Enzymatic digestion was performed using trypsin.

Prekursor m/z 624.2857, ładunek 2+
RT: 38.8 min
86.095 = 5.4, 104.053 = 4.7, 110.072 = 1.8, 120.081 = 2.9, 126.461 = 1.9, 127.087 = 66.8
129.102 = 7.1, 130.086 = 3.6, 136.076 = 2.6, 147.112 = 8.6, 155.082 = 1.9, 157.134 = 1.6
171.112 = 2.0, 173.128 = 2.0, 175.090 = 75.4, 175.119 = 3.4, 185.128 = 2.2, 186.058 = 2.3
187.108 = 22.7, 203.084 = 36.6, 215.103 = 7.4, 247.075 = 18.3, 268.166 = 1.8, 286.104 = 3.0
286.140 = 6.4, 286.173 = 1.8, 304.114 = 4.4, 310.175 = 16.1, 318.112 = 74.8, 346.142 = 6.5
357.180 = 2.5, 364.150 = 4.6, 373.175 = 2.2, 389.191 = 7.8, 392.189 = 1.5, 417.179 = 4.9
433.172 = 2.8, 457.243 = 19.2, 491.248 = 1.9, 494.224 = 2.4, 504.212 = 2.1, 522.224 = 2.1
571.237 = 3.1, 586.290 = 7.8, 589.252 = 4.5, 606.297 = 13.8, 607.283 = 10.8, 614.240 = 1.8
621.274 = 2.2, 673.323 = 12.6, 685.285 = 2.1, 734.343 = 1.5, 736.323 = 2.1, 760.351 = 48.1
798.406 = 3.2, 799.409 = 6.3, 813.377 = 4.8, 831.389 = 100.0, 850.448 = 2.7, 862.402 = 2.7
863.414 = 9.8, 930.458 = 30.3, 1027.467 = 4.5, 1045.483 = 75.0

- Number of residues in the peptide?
  11 residues in total.

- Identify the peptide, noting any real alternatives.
  AMDVASSEFYK, 99%

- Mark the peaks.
  104.05 is imm(M), 120.08 is imm(F), 129.10 is y1-H2O, 130.09 is y1-NH3, 136.08 is imm(Y), 147.11 is y1, 171.11 is internal VA, 175.09 is a2, 187.11 is internal DV-CO, 203.08 is b2, 215.10 is internal DV, 247.08 is internal MD, 286.10 is internal SSE-H2O, 286.14 is internal DVA, 304.11 is internal SSE, 310.18 is y2, 318.11 is b3, 346.14 is internal MDV, 364.15 is internal SEF, 417.18 is b4, 457.24 is y3, 586.29 is y4, 673.32 is y5, 760.35 is y6, 813.38 is y7-H2O, 831.39 is y7, 930.46 is y8, 1027.47 is y9-H2O, 1045.48 is y9

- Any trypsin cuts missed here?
  Missed sites: 0.

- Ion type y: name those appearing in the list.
  y1, y2, y3, y4, y5, y6, y7, y8 and y9.

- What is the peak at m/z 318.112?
  m/z 318.112 is assigned as b3, that is, the first 3 residues (AMD), charge 1+.

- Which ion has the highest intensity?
  It is y7 at m/z 831.389: the last 7 residues (ASSEFYK), charge 1+.